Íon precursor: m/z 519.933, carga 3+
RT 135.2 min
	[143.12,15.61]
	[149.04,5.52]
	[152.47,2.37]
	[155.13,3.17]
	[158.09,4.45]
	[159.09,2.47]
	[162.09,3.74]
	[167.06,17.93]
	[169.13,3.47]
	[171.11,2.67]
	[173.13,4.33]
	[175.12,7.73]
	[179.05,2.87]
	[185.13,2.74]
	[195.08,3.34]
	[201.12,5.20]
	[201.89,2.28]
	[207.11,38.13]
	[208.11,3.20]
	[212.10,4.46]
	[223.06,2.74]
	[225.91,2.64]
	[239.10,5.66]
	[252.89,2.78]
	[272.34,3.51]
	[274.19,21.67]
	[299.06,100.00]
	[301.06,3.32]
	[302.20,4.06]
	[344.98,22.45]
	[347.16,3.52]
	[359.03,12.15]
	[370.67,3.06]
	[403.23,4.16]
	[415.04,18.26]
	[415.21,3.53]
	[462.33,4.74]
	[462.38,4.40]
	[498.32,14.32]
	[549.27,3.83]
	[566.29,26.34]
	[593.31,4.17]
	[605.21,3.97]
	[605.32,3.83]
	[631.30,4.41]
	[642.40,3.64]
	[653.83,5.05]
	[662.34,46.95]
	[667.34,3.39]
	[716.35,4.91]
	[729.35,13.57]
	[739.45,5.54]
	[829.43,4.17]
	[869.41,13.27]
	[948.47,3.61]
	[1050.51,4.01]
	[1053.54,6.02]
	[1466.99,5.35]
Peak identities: {"158.09": "y_1-17", "175.12": "y_1", "207.11": "a_2", "208.11": "a_2+i", "274.19": "y_2", "403.23": "y_3", "415.21": "b_7(2+)", "566.29": "y_4", "605.32": "y_9(2+)", "653.83": "y_10-17(2+)", "662.34": "y_10(2+)", "716.35": "b_6", "729.35": "y_5", "829.43": "b_7", "1053.54": "y_8"}
Rank 1: SFNRPNLYYEVR
Est. probability: 0.99
Chemical formula: C71H104N20O20
Monoisotopic mass: 1556.7736 Da
Matched intensity: 36%
Protein's organism: Homo sapiens

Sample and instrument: The sample was prepared from Homo sapiens. Conditions of this sample: strain: U2OS; material: whole cell lysate; method: SILAC (light vs heavy arginine), Q Exactive Top10 DDA. Fragmentation = HCD.